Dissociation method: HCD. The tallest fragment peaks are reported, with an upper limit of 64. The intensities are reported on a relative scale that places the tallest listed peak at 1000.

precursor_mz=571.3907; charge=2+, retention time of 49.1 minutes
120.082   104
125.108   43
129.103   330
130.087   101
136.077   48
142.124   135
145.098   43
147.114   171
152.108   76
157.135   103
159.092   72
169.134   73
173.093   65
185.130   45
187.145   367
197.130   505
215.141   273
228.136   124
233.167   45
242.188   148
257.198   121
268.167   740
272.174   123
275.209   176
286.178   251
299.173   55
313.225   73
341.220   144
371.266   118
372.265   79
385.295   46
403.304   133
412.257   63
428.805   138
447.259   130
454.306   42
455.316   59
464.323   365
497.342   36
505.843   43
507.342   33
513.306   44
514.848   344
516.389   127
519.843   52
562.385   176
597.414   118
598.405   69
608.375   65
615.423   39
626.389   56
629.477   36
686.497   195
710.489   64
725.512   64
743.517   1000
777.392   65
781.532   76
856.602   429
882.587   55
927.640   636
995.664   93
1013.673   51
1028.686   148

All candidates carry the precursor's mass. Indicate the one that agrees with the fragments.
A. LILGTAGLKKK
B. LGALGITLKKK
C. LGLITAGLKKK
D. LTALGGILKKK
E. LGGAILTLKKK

Answer: D (LTALGGILKKK). Ion types: b and y; matched: 8 for A, 9 for B, 8 for C, 19 for D and 11 for E.

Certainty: 99%
Peaks accounted for: 129.10: y1-H2O | 130.09: y1-NH3 | 145.10: internal TA-CO | 147.11: y1 | 157.14: internal AL-CO | 173.09: internal TA | 185.13: internal AL | 187.15: a2 | 197.13: b2-H2O | 215.14: b2 | 228.14: internal LGG | 242.19: internal LK | 257.20: y2-H2O | 268.17: b3-H2O | 275.21: y2 | 286.18: b3 | 299.17: internal ALGG | 341.22: internal LGGI | 372.27: y7++ | 385.30: y3-H2O | 403.30: y3 | 428.81: y8++ | 464.32: y9++ | 505.84: y10-H2O++ | 513.31: b6 | 514.85: y10++ | 516.39: y4 | 562.39: p-H2O++ | 608.38: b7-H2O | 626.39: b7 | 629.48: y5 | 686.50: y6 | 743.52: y7 | 856.60: y8 | 927.64: y9 | 995.66: b10 | 1028.69: y10